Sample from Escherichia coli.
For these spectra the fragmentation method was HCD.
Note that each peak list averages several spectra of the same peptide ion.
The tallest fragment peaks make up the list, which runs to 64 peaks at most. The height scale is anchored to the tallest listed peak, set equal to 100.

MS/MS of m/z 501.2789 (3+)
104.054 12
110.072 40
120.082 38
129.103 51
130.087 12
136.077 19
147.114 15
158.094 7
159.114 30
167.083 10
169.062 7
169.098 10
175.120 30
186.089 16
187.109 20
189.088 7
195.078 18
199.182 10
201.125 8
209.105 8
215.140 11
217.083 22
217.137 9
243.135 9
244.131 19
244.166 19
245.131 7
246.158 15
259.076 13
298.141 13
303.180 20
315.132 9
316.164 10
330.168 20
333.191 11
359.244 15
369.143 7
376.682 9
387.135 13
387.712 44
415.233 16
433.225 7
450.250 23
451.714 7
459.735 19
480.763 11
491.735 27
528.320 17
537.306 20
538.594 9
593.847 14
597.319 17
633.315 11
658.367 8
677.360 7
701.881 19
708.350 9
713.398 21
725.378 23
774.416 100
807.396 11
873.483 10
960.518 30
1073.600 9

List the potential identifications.
VSELLSVPTKDASR - 0.99

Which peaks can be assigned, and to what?
774.416 is y7, 387.712 is y7²⁺, 960.518 is y9, 175.120 is y1, 159.114 is a2, 217.083 is int. SE, 187.109 is b2, 330.168 is int. SEL, 537.306 is y10²⁺, 244.131 is int. KD, 701.881 is y13²⁺, 593.847 is y11²⁺, 298.141 is b3-H2O, 333.191 is y3, 215.140 is int. EL-CO, 480.763 is y9²⁺, 316.164 is y3-NH3, 873.483 is y8, 169.098 is b2-H2O, 243.135 is int. EL, 1073.600 is y10, 201.125 is int. LS, 658.367 is y12²⁺, 158.094 is y1-NH3, 189.088 is int. SE-CO, 677.360 is y6, 245.131 is int. KD+i

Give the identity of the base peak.
The peak at m/z 774.416 comes from y7, that is, the last 7 residues (PTKDASR), charge 1+.

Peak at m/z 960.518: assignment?
Assignment for m/z 960.518: y9, i.e. the last 9 residues (SVPTKDASR), charge 1+.

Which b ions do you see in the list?
b2.